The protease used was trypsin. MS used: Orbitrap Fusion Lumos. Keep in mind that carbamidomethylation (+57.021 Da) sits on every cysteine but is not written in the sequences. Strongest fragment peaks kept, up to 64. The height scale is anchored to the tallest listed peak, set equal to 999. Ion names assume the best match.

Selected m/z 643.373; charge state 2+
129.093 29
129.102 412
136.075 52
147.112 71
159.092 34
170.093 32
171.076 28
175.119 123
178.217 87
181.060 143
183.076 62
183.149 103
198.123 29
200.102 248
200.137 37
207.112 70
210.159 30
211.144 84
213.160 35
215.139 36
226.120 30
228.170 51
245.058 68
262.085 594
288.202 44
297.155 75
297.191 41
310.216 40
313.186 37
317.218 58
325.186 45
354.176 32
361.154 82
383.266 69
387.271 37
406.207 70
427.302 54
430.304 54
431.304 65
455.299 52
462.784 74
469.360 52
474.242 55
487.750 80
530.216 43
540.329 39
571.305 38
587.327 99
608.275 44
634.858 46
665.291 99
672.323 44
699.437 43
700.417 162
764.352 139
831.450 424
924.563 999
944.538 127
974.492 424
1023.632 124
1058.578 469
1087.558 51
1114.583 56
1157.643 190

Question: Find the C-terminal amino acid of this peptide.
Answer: Arginine (R).

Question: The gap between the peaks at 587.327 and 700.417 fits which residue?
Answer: The gap is 113.090, which matches leucine or isoleucine (L/I), residue mass 113.084.

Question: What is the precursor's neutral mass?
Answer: 1284.731 Da, where the mass equals 2 times (m/z − 1.00728).

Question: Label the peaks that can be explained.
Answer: 175.119 = y1 | 474.242 = y4 | 587.327 = y5 | 700.417 = y6 | 831.450 = y7 | 944.538 = y8 | 1058.578 = y9 | 1157.643 = y10 | 228.170 = b2 | 455.299 = b4 | 210.159 = b2-H2O | 211.144 = b2-NH3 | 325.186 = b3-NH3 | 427.302 = a4 | 634.858 = prec-NH3++

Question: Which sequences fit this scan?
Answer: KVNIMLLNGQR [very high, 99%]

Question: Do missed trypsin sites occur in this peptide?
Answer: n = 1; after K1.